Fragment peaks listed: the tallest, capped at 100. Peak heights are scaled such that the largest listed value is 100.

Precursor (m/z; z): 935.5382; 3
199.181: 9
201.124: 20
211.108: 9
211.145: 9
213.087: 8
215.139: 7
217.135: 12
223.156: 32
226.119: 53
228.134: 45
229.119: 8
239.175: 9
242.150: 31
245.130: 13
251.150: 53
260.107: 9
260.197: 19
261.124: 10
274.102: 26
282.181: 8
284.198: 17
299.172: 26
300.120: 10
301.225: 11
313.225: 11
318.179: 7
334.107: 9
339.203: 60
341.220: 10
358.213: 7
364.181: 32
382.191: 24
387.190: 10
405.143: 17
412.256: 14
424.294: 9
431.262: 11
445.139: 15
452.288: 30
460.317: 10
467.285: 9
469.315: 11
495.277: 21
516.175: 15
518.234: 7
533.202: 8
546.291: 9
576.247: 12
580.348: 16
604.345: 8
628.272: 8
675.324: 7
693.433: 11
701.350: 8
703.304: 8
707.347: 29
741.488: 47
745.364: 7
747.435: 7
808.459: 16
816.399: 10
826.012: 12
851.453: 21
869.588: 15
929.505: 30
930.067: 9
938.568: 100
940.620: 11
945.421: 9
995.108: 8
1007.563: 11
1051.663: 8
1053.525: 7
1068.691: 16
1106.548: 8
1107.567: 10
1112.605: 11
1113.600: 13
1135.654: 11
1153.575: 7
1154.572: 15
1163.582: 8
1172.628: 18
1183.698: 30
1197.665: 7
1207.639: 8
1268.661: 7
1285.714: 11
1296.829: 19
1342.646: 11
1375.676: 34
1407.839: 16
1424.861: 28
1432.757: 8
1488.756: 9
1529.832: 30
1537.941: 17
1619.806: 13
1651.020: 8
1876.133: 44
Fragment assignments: 260.20 = y2 | 460.32 = y4 | 741.49 = y7 | 869.59 = y8 | 940.62 = y9 | 1068.69 = y10 | 1183.70 = y11 | 1424.86 = y13 | 1537.94 = y14 | 1651.02 = y15 | 826.01 = y15(2+) | 1876.13 = y17 | 938.57 = y17(2+) | 995.11 = y18(2+) | 284.20 = b3 | 412.26 = b4 | 745.36 = b7 | 816.40 = b8 | 1154.57 = b11 | 1051.66 = y10-NH3 | 1407.84 = y13-NH3 | 930.07 = y17-NH3(2+) | 274.10 = int SDA | 282.18 = int AIP | 299.17 = int AVQ | 334.11 = int MSD | 339.20 = int IPQ | 387.19 = int SDAI | 405.14 = int MSDA | 452.29 = int IPQL | 580.35 = int PQLIQ | 693.43 = int PQLIQL
Candidate: IAVQMSDAIPQLIQLDQAKPLATVLK, probability 99%
Mods: none; Error: +1.7 ppm; Intensity explained: 41%; Bond coverage: 15 of 25; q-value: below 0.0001; Protein match: Engulfment and cell motility protein 3 (Elmo3, Q8BYZ7); Species: Mus musculus; Residues whose order the peaks leave open: I1-V3, M5-D7, P10-Q11, Q14-L15, P20-A22, T23-V24, L25-K26

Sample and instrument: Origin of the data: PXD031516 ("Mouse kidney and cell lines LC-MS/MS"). The sample was sourced from Mus musculus. The sample: genotype: wild type. Protein cleavage by trypsin. Precursor fragmentation: HCD.